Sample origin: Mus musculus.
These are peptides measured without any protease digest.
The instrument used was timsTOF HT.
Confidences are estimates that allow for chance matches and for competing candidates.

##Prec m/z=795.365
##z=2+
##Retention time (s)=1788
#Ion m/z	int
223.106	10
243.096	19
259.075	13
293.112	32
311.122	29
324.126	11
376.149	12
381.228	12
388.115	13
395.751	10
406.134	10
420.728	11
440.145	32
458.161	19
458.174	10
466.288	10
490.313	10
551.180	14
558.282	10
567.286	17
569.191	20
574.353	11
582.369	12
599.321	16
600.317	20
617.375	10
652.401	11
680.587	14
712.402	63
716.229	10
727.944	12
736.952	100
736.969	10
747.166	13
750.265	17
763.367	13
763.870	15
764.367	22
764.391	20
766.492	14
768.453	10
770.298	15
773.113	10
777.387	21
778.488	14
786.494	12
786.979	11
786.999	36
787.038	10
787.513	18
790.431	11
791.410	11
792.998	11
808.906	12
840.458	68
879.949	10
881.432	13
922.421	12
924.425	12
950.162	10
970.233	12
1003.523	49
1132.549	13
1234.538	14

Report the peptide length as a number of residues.
12 residues in total.

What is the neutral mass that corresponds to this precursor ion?
Mass (neutral) 1588.715 Da, computed as (m/z − 1.00728) × 2.

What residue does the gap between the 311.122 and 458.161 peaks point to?
The interval measures 147.039 and matches methionine (M) with oxidation, residue mass 147.035.

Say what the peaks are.
- b7, 840.458
- b6, 712.402
- b8, 1003.523
- y2-H2O, 293.112
- y3-H2O, 440.145
- y2, 311.122
- prec-CH4SO²⁺ M+2, 764.367
- y4-H2O, 569.191
- b2, 243.096
- y3, 458.161
- y5, 750.265
- b5, 599.321
- prec-CH4SO²⁺ M+1, 763.870
- y9, 1234.538
- prec-CH4SO²⁺, 763.367
- b9, 1132.549
- b7²⁺, 420.728
- b9-NH3²⁺, 558.282

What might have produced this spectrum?
#1 (+42.01)-AEISRIQYEM(+15.99)EY (0.99)

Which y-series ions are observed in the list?
y2, y3, y5 and y9.

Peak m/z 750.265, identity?
The peak at m/z 750.265 is y5: the last 5 residues (YEMEY), charge 1+.

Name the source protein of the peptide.
Mitochondrial fission factor (Mff, Q6PCP5), residues 2 to 13.

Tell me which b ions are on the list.
b2, b5, b6, b7, b8 and b9.